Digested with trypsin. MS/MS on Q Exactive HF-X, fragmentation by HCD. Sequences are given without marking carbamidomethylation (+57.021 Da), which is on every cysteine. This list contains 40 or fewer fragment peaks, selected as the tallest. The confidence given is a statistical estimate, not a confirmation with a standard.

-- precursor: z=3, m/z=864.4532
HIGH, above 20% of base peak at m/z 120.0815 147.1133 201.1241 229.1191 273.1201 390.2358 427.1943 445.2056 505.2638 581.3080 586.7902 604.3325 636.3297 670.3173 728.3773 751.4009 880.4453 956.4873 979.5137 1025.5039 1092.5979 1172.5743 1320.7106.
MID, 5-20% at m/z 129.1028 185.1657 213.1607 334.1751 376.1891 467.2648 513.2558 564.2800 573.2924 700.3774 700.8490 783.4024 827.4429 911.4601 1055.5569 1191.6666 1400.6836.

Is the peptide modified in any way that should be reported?
No, none to report.

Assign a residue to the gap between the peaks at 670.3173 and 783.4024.
The gap equals 113.0851 and corresponds to leucine or isoleucine (L/I), which has a residue mass of 113.0841.

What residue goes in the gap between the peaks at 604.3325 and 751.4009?
A residue mass of 147.0684, that of phenylalanine (F), matches the observed gap of 147.0684.

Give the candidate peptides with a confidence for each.
ATSGQPGALQNFVEVLVEFVDGSVK [secure]

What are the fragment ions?
120.0815 imm. F
129.1028 y1-18
147.1133 y1
185.1657 int. VL-28
201.1241 int. VE-28
213.1607 int. VL
229.1191 int. VE
273.1201 int. SGQ
376.1891 int. FVE
390.2358 y4
427.1943 b5-18
445.2056 b5
467.2648 int. PGALQ
505.2638 y5
581.3080 int. PGALQN
604.3325 y6
670.3173 b8
751.4009 y7
783.4024 b9
880.4453 y8
911.4601 b10
979.5137 y9
1025.5039 b11
1092.5979 y10
1172.5743 b12
1191.6666 y11
1320.7106 y12
1400.6836 b14

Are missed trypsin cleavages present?
No.